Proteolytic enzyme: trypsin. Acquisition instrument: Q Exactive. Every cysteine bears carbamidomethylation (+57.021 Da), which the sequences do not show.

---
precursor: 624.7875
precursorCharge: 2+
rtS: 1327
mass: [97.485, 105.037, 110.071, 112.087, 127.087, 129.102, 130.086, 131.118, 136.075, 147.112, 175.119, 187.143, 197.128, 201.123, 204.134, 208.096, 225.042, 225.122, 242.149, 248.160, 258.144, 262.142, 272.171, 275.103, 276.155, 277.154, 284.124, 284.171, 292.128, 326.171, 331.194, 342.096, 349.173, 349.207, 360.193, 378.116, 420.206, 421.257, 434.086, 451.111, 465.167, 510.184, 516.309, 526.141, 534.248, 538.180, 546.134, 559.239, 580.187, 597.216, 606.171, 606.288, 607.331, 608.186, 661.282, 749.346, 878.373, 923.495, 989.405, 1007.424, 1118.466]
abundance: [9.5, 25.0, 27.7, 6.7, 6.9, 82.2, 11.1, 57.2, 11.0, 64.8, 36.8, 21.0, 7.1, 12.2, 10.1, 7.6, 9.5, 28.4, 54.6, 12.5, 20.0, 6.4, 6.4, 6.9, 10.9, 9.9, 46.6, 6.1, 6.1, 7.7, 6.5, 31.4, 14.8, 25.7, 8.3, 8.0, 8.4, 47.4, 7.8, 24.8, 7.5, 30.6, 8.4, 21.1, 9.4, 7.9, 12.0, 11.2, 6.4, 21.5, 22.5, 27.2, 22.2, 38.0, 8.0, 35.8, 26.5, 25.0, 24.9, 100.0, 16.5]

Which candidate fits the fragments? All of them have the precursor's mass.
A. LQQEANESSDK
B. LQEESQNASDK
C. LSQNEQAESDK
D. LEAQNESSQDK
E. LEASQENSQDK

Chosen: B (LQEESQNASDK).

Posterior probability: 0.99
Peak identities:
mz,ion
1007.424,y9
129.102,y1-H2O
147.112,y1
242.149,b2
749.346,y7
225.122,b2-NH3
878.373,y8
989.405,y9-H2O
1118.466,y10-NH3
349.173,y3
559.239,y10-H2O++
130.086,y1-NH3
534.248,y5
420.206,y4
262.142,y2